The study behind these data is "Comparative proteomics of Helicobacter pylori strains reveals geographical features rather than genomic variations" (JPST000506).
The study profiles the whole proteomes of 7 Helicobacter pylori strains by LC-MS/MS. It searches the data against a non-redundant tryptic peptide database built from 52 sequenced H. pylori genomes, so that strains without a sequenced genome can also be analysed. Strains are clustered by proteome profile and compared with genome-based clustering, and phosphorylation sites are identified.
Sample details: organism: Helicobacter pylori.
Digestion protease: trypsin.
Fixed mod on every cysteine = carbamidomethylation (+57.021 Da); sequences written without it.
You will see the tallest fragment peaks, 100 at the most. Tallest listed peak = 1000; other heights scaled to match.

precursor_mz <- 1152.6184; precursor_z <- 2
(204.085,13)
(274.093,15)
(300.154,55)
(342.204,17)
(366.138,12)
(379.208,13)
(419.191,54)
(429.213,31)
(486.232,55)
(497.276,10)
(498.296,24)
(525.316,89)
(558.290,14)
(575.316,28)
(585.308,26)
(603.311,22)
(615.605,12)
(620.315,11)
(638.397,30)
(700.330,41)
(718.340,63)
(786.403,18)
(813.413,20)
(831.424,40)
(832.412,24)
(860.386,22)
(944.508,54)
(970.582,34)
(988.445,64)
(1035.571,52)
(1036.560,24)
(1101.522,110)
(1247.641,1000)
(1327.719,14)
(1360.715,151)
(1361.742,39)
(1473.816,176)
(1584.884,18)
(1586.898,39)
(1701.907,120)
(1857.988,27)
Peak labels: 525.32 = y4 | 638.40 = y5 | 1035.57 = y8 | 1247.64 = y10 | 1360.72 = y11 | 1473.82 = y12 | 1586.90 = y13 | 1701.91 = y14 | 1857.99 = y16 | 300.15 = b3 | 603.31 = b6 | 718.34 = b7 | 831.42 = b8 | 944.51 = b9 | 429.21 = b4-H2O | 486.23 = b5-H2O | 585.31 = b6-H2O | 700.33 = b7-H2O | 813.41 = b8-H2O | 575.32 = a6 | 342.20 = internal DIL | 379.21 = internal LHQ | 419.19 = internal FGVD
Ranking:
- EGLFGVDILIPDFSYLHQIK, 0.99
Molecular formula: C110H166N24O30
Theoretical neutral mass: 2303.2202 Da
Explained intensity: 82%
Cleavages seen: 10 of 19
From protein: Ribonuclease J (rnj, P56185)
Residues: 177-196
Observed mass: 2303.222 Da